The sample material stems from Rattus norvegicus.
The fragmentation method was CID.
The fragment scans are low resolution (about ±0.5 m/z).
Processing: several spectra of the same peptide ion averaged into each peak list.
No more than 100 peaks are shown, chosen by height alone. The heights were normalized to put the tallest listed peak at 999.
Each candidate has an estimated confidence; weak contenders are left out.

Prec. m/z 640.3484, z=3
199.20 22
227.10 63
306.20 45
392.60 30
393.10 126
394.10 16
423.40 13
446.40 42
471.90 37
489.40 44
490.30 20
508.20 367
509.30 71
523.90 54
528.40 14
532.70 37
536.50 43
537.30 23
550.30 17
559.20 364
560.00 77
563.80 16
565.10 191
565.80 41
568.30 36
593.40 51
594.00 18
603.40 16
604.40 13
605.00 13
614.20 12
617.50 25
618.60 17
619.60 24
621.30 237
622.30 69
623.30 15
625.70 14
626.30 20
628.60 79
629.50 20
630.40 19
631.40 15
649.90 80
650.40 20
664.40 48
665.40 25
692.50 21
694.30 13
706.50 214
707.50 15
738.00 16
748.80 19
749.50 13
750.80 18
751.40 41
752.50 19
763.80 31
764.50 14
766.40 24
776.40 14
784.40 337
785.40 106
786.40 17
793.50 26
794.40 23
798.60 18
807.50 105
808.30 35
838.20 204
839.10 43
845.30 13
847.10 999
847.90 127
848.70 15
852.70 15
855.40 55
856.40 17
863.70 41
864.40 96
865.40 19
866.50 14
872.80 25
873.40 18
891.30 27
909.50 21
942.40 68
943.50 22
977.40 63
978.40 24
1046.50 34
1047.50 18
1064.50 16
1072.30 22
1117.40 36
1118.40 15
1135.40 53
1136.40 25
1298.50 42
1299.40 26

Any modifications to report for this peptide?
None.

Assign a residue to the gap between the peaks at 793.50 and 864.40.
The gap is 70.90, which matches alanine (A), residue mass 71.04.

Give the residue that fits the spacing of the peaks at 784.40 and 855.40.
Measured gap 71.00 versus residue mass 71.04: a match to alanine (A).

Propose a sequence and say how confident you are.
LLPVLQEALSAYLDSMR
Estimated probability: 0.99

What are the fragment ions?
199.20 a2
227.10 b2
392.60 y6++
393.10 y3
394.10 y3 iso1
471.90 y8++
489.40 b9++
508.20 y4
509.30 y4 iso1
559.20 b11-H2O++
568.30 b11++
621.30 y5
622.30 y5 iso1
649.90 b12++
664.40 b6
665.40 b6 iso1
692.50 y12++
706.50 b13++
766.40 y6-H2O
784.40 y6
785.40 y6 iso1
793.50 b7
807.50 b15++
847.10 y15++
855.40 y7
856.40 y7 iso1
864.40 b8
865.40 b8 iso1
942.40 y8
943.50 y8 iso1